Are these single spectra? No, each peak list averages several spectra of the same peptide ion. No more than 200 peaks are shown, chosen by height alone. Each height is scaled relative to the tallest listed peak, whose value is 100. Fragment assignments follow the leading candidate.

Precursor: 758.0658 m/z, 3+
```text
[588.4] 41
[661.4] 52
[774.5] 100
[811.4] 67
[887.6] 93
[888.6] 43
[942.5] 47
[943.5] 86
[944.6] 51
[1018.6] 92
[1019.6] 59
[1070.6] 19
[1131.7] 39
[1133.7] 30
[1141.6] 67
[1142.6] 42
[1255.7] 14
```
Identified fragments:
- y6, 661.4
- y7 +L, 774.5
- y8 +L, 887.6
- y9 +M, 1018.6
- y10 +L, 1131.7
- b7, 811.4
- b8 +M, 942.5
- b9 +Q, 1070.6
- b10 +A, 1141.6
- y8 isotope, 888.6
- y9 isotope, 1019.6
- b10 isotope, 1142.6
Assignment: PPRPEAYMQALMLLQESIGK
How sure: 90%
Modifications: none
Formula: C101H166N26O29S2
Calculated monoisotopic mass: 2271.1755 Da
Organism: Escherichia coli

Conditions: The analysed material came from Escherichia coli. Peptide fragmentation: HCD. Fragment m/z values are accurate only to about 0.5.